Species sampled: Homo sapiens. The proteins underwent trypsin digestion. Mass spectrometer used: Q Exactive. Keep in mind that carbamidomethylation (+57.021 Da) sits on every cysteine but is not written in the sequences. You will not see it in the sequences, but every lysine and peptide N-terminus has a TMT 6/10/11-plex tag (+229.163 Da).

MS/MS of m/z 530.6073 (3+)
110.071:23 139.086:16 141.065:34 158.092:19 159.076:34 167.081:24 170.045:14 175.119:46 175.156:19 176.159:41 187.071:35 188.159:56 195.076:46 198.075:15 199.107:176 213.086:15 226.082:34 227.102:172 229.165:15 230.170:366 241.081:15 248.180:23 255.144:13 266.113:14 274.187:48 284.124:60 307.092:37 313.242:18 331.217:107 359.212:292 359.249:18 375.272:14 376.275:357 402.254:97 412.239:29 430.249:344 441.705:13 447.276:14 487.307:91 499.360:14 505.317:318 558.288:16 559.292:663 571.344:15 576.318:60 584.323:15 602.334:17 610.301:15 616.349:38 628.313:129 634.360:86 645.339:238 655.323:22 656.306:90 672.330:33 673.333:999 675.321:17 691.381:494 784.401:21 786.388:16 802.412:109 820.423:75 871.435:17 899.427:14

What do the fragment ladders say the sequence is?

From precursor m/z 530.6073 and charge 3+, the neutral mass comes to 1588.800 Da.

The y ladder begins at 19.018 (water plus a proton) and is read from the C-terminus:
y1 376.275: +357.257 = K(+229.16)
y2 505.317: +129.042 = E
y3 634.360: +129.043 = E
y4 691.381: +57.021 = G
y5 820.423: +129.042 = E
What remains between the final y ion and the whole peptide (MH+)? 769.38 = a gap that this step does not resolve

The b ladder begins at 1.007 (a proton) and is read from the N-terminus:
b1 359.212: +358.205 = E with the terminal +229.16
b2 430.249: +71.037 = A
b3 559.292: +129.043 = E
b4 673.333: +114.041 = N
b6 899.427: +226.094 = a gap that fits E + P (order open)

Given the precursor mass, the b ion at 673.333 and the y ion at 820.423 break bonds that are 97.06 apart: P

The match is the peptide EAENPEGEEK. Its calculated mass is 1588.799 Da.

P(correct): 0.99
Fragment assignments: 673.33 [b4] | 559.29 [b3] | 691.38 [y4] | 230.17 [tag ion] | 376.28 [y1] | 430.25 [b2] | 505.32 [y2] | 359.21 [b1] | 645.34 [a4] | 199.11 [internal PE-CO] | 227.10 [internal PE] | 802.41 [y5-H2O] | 331.22 [a1] | 402.25 [a2] | 487.31 [y2-H2O] | 656.31 [b4-NH3] | 634.36 [y3] | 820.42 [y5] | 284.12 [internal PEG] | 616.35 [y3-H2O] | 187.07 [internal EG] | 159.08 [internal EG-CO] | 412.24 [b2-H2O] | 655.32 [b4-H2O] | 359.25 [y1-NH3] | 871.44 [a6] | 899.43 [b6] | 266.11 [internal PEG-H2O]